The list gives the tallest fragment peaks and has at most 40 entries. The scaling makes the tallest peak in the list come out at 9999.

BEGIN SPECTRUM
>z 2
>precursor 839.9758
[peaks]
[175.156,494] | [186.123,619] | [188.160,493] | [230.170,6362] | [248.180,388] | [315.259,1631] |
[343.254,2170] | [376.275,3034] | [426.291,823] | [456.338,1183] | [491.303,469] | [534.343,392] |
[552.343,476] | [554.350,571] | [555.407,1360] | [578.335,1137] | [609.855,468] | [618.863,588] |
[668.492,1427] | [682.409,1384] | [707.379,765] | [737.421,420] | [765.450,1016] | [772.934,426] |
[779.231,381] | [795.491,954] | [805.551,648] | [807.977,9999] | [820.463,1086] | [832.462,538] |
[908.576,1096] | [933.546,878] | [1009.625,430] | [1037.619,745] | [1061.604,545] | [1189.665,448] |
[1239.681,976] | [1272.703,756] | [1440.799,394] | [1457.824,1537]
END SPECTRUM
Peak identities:
ion	m/z
y1 +K[TMT6plex]	376.275
y2 +D	491.303
y3 +S	578.335
y4 +E	707.379
y5 +L	820.463
y6 +L	933.546
y7 +Q	1061.604
y8 +Q	1189.665
b1 +[TMT6plex]-L	343.254
y9-CH4SO	1272.703
b2-CH4SO	426.291
b3-CH4SO	554.350
b4-CH4SO	682.409
b5-CH4SO	795.491
b6-CH4SO	908.576
b7-CH4SO	1037.619
b9-CH4SO	1239.681
a1	315.259
precursor-CH4SO++	807.977
tag ion	230.170
Putative IDs:
1. [TMT6plex]-LM[Oxidation]QQLLESDK[TMT6plex]	99%
Modifications: a TMT 6/10/11-plex tag on the N-terminus, oxidation on M2 and a TMT 6/10/11-plex tag on K10
Precursor mass error: -0.4 ppm
Share of listed intensity explained: 72%
Bonds covered: 9 of 9
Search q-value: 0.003
Organism: Mus musculus
Observed mass: 1677.937 Da
Order taken from the database: none

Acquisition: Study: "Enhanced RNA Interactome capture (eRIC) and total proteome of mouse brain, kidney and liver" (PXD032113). Taxon: Mus musculus. Sample conditions: strain: C57BL/6J; genotype: wild type. Cleavage enzyme: trypsin. Tandem mass spectra were obtained on Orbitrap Fusion Lumos.